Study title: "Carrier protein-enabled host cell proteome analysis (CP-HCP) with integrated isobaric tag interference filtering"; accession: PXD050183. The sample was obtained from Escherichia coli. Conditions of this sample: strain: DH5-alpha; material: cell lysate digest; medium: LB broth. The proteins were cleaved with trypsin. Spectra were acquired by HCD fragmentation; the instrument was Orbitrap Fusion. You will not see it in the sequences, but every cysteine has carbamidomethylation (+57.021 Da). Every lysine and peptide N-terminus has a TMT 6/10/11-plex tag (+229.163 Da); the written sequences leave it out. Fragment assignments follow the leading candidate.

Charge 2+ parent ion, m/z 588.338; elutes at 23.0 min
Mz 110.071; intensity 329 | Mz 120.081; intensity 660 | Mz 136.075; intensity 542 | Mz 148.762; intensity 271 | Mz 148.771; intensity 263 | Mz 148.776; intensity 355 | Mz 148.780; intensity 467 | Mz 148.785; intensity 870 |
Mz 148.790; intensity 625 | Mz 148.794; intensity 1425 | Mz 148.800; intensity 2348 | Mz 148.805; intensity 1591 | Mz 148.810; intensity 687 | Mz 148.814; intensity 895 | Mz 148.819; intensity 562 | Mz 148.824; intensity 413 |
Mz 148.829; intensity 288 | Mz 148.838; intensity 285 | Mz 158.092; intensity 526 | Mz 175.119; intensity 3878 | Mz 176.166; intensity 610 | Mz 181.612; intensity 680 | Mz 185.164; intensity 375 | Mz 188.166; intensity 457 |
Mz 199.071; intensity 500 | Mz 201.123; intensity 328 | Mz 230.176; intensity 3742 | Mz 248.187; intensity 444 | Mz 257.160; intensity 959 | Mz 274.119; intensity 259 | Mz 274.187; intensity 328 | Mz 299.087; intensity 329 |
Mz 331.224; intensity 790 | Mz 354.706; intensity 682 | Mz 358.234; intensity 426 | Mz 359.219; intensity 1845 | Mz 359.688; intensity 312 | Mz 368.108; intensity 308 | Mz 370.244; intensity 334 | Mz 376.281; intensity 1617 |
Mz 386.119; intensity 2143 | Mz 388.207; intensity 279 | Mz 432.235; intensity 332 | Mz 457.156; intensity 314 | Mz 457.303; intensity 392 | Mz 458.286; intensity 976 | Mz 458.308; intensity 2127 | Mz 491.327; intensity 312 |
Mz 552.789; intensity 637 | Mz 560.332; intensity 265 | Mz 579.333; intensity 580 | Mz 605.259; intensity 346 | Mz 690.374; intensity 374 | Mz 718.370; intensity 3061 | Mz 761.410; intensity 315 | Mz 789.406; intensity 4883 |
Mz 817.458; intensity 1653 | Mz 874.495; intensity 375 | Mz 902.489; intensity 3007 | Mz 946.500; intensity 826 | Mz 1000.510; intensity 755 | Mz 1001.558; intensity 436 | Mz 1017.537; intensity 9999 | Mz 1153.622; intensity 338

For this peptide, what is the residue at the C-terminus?
Arginine, symbol R.

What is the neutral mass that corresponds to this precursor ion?
A neutral mass of 1174.661 Da follows from (m/z − 1.00728) × 2.

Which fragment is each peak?
175.12 y1+ +R
274.19 y2+ +V
458.31 y4+ +AL
817.46 y7+ +VME
359.22 b1+ +E
458.29 b2+ +V
718.37 b4+ +ME
789.41 b5+ +A
902.49 b6+ +L
1001.56 b7+ +V
158.09 y1-NH3+
257.16 y2-NH3+
370.24 y3-NH3+
331.22 a1+
690.37 a4+
761.41 a5+
874.50 a6+
579.33 precursor-H2O++

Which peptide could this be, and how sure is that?
EVMEALVR (fairly high, 95%)

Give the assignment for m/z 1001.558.
m/z 1001.558 is identified as b7+, representing the first 7 residues (EVMEALV), charge 1+.

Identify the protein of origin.
Aspartate--tRNA ligase (aspS, Q8XCI7), residues 246 to 253.